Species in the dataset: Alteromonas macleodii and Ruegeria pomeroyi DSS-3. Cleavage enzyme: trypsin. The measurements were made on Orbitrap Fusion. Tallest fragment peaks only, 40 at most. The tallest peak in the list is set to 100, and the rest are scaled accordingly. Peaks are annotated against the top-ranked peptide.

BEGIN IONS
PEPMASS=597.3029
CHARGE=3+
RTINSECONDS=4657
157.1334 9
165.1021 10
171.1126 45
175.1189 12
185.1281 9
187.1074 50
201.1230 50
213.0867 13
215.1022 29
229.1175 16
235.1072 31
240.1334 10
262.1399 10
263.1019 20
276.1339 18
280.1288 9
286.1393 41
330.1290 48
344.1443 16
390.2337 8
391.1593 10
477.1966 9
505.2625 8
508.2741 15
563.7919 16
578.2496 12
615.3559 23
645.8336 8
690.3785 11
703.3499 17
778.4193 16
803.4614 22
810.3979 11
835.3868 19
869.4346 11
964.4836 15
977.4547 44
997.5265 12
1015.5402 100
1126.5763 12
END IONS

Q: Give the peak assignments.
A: 262.1399 y2 +DK; 390.2337 y3 +K; 505.2625 y4 +D; 690.3785 y6 +GK; 803.4614 y7 +L; 1015.5402 y9 +PD; 508.2741 y9(2+); 645.8336 y11(2+) +FQ; 703.3499 y12(2+) +D; 810.3979 y14(2+) +DV; 171.1126 b2 +GI; 286.1393 b3 +D; 187.1074 y3-17(2+); 997.5265 y9-18; 1126.5763 y10-17; 563.7919 y10-17(2+); 213.0867 internal-PD; 215.1022 internal-DV; 235.1072 internal-DF-28; 263.1019 internal-DF; 276.1339 internal-FQ; 330.1290 internal-DVD; 391.1593 internal-DFQ; 477.1966 internal-DVDF

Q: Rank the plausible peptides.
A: GIDVDFQPDLGKDKDK (99%)
Probably co-isolated: DIDAYGGLVNR, charge 2, m/z 596.80; its peaks: 175.1189 y1; 229.1175 b2; 344.1443 b3; 615.3559 y6; 778.4193 y7; 964.4836 y9